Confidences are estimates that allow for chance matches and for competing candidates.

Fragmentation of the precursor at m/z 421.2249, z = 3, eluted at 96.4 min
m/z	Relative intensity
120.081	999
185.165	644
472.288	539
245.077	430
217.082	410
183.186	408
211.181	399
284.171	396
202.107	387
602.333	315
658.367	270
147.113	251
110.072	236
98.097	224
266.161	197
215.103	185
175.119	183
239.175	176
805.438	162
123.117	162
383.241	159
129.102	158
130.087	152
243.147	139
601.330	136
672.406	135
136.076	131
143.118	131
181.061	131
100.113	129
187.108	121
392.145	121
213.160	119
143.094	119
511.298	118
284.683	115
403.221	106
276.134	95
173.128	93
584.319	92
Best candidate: LVDEFFQVHK
Estimated confidence: high
Modified residues: none; Calculated monoisotopic mass: 1260.6503 Da; Precursor error: +2.1 ppm; Intensity explained: 43%; Backbone bonds with an ion: 7 of 9; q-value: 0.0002; Source protein: V-type proton ATPase 116 kDa subunit a 4 (vha-7, B2MZD0); Protein positions: 425-434; Protein's organism: Caenorhabditis elegans
Ions assigned: {"147.113": "y1+ +K", "284.171": "y2+ +H", "383.241": "y3+ +V", "511.298": "y4+ +Q", "658.367": "y5+ +F", "805.438": "y6+ +F", "403.221": "y6++", "213.160": "b2+ +LV", "129.102": "y1-H2O+", "130.087": "y1-NH3+", "266.161": "y2-H2O+", "185.165": "a2+", "392.145": "int DEF", "110.072": "imm. H", "120.081": "imm. F"}

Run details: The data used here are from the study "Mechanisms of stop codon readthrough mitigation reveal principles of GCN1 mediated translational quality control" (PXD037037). Organisms in this study: Caenorhabditis elegans and Homo sapiens. Digestion protease: trypsin. The instrument in this experiment was Q Exactive HF; ions were fragmented by HCD.